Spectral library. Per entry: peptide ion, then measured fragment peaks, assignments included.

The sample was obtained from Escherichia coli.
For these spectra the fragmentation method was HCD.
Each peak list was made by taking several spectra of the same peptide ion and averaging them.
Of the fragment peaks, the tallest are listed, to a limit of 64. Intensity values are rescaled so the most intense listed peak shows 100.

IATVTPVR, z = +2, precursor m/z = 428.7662
70.066 [3.8] immonium P
72.081 [2.8] immonium V
74.061 [1.0] immonium T
82.605 [1.2]
84.081 [2.0]
86.097 [100.0] immonium L/I
102.055 [2.3]
110.072 [2.3]
112.087 [1.5] immonium R-NH3
115.087 [1.1]
120.081 [5.1]
129.102 [4.2]
130.086 [2.6]
136.076 [2.1]
147.113 [3.2]
157.133 [6.8] a2
159.092 [4.9]
173.092 [1.1] AT internal
173.128 [3.5]
175.119 [5.5] y1
185.128 [8.4] b2
185.165 [1.5]
197.128 [1.1] PV internal
204.135 [1.9]
212.139 [1.1]
254.150 [1.6]
255.145 [12.4]
268.165 [1.8] b3-H2O
272.173 [4.7]
286.176 [3.1] b3
288.156 [1.4]
341.182 [3.1]
359.029 [5.0]
359.193 [2.3]
368.230 [1.3]
385.254 [1.4]
419.761 [2.0] precursor-H2O²⁺
436.256 [1.1]
454.267 [1.4]
472.287 [8.3] y4
571.356 [5.0] y5
628.379 [1.8]
672.403 [19.0] y6
699.415 [1.4]
725.430 [5.3] y7-H2O
743.440 [41.0] y7
Chance of being right: 90%
Alternatives: IATVTVPR [5%]